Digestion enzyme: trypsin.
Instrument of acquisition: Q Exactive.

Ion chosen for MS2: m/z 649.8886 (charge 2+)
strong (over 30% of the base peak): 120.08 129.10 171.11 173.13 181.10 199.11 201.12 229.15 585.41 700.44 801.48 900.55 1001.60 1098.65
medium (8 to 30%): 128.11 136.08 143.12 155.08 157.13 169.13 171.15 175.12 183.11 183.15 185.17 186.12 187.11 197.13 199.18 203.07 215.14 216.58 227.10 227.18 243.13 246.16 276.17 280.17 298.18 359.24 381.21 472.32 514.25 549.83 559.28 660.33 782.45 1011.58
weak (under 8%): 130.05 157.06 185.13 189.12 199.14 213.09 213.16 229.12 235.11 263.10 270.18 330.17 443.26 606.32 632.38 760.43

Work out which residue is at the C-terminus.
Alanine, i.e. A.

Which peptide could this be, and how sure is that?
  VTPTVTDIIIRA [0.99]

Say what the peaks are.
{"246.16": "y2", "359.24": "y3", "472.32": "y4", "585.41": "y5", "700.44": "y6", "801.48": "y7", "900.55": "y8", "1001.60": "y9", "1098.65": "y10", "549.83": "y10^2+", "201.12": "b2", "298.18": "b3", "183.11": "b2-18", "280.17": "b3-18", "381.21": "b4-18", "173.13": "a2", "270.18": "a3", "330.17": "internal TDI"}

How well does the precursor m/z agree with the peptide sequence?
We calculate m/z 649.8876, so the error is +1.6 ppm.

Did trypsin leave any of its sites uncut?
1 missed, following R11.

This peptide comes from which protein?
40S ribosomal protein S3 (AA0117_g7188, A0A177DVM2, Alternaria alternata), residues 44 to 55; the same sequence is also encoded elsewhere (other genes: 2).

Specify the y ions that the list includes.
y2, y3, y4, y5, y6, y7, y8, y9 and y10.